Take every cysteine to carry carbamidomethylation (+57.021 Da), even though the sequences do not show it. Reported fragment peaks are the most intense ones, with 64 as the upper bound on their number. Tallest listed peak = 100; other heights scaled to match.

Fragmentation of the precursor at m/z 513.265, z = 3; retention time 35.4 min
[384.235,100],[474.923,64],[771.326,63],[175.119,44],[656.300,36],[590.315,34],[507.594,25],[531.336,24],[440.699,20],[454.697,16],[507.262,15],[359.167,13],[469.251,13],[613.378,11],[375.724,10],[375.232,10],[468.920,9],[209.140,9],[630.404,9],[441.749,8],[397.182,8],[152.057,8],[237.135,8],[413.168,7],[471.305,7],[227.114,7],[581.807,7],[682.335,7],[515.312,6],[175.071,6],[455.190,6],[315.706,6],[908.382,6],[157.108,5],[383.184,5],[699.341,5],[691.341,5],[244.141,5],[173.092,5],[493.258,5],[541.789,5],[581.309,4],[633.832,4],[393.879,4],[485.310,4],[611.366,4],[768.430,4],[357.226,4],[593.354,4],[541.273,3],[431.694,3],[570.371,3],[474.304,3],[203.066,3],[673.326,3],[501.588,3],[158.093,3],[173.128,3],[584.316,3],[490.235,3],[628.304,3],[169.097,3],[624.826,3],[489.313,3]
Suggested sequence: DSRPAEDHVSIRR
Probability: 0.99
Mods: none; Monoisotopic mass: 1536.7757 Da; Matched intensity: 78%; Backbone bonds with an ion: 9 of 12; Protein: Transcriptional repressor NrdR (nrdR, Q5LSL4); Position in protein: 15-27; Protein's organism: Ruegeria pomeroyi; Order not fixed by the main ion series: A5-E6, S10-R12
Identified fragments: 157.108 is y1-H2O; 158.093 is y1-NH3; 169.097 is int(PA); 175.071 is a2; 175.119 is y1; 203.066 is b2; 209.140 is int(HV-CO); 237.135 is int(HV); 244.141 is int(SR); 315.706 is y5 2+; 357.226 is int(SIR); 359.167 is b3; 375.232 is y6-H2O 2+; 375.724 is y6-NH3 2+; 384.235 is y6 2+; 393.879 is y10 3+; 413.168 is int(PAED); 441.749 is y7 2+; 454.697 is b8 2+; 474.923 is y12 3+; 507.262 is precursor-H2O 3+; 507.594 is precursor-NH3 3+; 531.336 is y4; 541.789 is y9 2+; 581.309 is y10-H2O 2+; 581.807 is y10-NH3 2+; 590.315 is y10 2+; 613.378 is y5-NH3; 628.304 is a6; 630.404 is y5; 656.300 is b6; 682.335 is b12 2+; 771.326 is b7; 908.382 is b8

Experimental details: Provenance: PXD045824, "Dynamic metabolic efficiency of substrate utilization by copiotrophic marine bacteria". The study's record names Alteromonas macleodii and Ruegeria pomeroyi DSS-3. Recorded for this sample: strain: DSS-3; material: cells; medium: glucose + acetate. The protease here was trypsin. The instrument was Orbitrap Fusion.